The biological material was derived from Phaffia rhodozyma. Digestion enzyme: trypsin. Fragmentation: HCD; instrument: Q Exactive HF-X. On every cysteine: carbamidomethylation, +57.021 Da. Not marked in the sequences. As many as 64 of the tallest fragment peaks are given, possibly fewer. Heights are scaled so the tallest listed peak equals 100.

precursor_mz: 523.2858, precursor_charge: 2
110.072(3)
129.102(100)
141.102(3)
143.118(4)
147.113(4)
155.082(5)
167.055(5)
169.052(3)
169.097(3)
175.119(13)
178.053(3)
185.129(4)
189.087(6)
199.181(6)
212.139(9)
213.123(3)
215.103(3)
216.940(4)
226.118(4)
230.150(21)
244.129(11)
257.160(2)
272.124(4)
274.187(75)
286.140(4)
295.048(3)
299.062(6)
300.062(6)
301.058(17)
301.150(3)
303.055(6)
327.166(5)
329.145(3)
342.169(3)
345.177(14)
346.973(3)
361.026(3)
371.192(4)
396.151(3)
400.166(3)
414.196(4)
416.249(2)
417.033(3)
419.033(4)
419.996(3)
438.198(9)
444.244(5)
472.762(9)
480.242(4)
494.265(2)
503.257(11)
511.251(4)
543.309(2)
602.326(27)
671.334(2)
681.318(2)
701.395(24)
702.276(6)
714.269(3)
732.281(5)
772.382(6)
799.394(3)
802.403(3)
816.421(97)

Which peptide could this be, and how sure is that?
TKDVVNDVR, 99%

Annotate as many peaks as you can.
y1 (175.119) | b2-18 (212.139) | b2-17 (213.123) | internal DV (215.103) | b2 (230.150) | internal KD (244.129) | y2-17 (257.160) | y2 (274.187) | b3-18 (327.166) | internal VND (329.145) | b3 (345.177) | a4 (416.249) | b4 (444.244) | y8^2 (472.762) | y4 (503.257) | b5 (543.309) | y5 (602.326) | y6 (701.395) | b7 (772.382) | y7-17 (799.394) | y7 (816.421)

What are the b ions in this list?
b2, b3, b4, b5 and b7.

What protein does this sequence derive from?
F-actin-capping protein subunit beta (A0A0F7SIY7), residues 243 to 251.